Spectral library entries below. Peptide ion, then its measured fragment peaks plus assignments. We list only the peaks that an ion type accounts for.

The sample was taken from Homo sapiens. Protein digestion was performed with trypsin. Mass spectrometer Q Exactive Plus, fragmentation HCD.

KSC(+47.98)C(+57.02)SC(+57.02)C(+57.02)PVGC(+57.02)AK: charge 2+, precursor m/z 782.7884
435.20 = 100 y4 | 631.32 = 82 y6 | 129.10 = 63 y1-H2O | 216.13 = 55 b2 | 1038.42 = 50 y9 | 791.36 = 33 y7 | 527.16 = 30 b4 | 218.15 = 24 y2 | 378.18 = 21 y3 | 147.11 = 21 y1
1198.45 = 18 y10 | 951.39 = 18 y8 | 367.13 = 17 b3 | 130.09 = 15 y1-NH3 | 614.19 = 10 b5 | 534.27 = 7 y5 | 499.16 = 7 a4 | 198.12 = 6 b2-H2O | 200.14 = 6 y2-H2O | 414.18 = 6 internal C(+57.02)PVG
199.11 = 5 b2-NH3 | 596.18 = 5 b5-H2O | 289.10 = 4 internal GC(+57.02)A | 408.10 = 4 internal C(+57.02)SC(+57.02) | 133.04 = 4 imm C(cam) | 774.22 = 4 b6 | 357.16 = 4 internal C(+57.02)PV | 485.22 = 4 internal PVGC(+57.02)A
Conf.: 0.90